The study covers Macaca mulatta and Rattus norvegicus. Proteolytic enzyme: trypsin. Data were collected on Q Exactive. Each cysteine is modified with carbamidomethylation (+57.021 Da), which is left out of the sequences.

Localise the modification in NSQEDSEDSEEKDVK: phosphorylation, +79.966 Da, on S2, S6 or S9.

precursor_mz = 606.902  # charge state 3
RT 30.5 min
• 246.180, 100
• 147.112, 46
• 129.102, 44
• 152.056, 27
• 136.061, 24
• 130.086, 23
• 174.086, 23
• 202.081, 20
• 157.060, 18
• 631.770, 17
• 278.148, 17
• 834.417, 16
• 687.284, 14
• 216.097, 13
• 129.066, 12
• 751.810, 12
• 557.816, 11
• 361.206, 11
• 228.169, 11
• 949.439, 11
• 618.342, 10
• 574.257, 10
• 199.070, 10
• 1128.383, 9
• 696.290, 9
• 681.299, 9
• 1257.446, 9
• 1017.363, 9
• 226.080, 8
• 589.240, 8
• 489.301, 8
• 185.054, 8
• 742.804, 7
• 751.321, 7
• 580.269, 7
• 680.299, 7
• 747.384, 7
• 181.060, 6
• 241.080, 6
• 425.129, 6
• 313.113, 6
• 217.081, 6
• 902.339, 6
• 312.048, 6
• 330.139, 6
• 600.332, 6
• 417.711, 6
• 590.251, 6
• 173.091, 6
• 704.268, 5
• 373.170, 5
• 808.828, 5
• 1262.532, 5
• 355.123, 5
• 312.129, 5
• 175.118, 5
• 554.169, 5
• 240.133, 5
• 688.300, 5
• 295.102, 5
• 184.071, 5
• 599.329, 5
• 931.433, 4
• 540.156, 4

y7++ at 417.711, y7+ at 834.417 and y8+ at 949.439 can be matched with the modification on S6, but not with it on S9. The modification must be on S6, not on S2, to fit b2+ at 202.081 and b3+ at 330.139. With the modification at S6, the peptide reads NSQEDS(+79.97)EDSEEKDVK.

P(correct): 0.99
Fragment matches: 147.112 y1+ +K, 246.180 y2+ +V, 361.206 y3+ +D, 489.301 y4+ +K, 618.342 y5+ +E, 747.384 y6+ +E, 834.417 y7+ +S, 417.711 y7++, 949.439 y8+ +D, 202.081 b2+ +NS, 330.139 b3+ +Q, 129.102 y1-H2O+, 130.086 y1-NH3+, 228.169 y2-H2O+, 600.332 y5-H2O+, 931.433 y8-H2O+, 574.257 y10-H3PO4++, 1262.532 y11-H3PO4+, 631.770 y11-H3PO4++, 696.290 y12-H3PO4++, 184.071 b2-H2O+, 185.054 b2-NH3+, 312.129 b3-H2O+, 313.113 b3-NH3+, 174.086 a2+, 199.070 int(SE-H2O), 216.097 int(SQ), 217.081 int(SE), 373.170 int(EKD)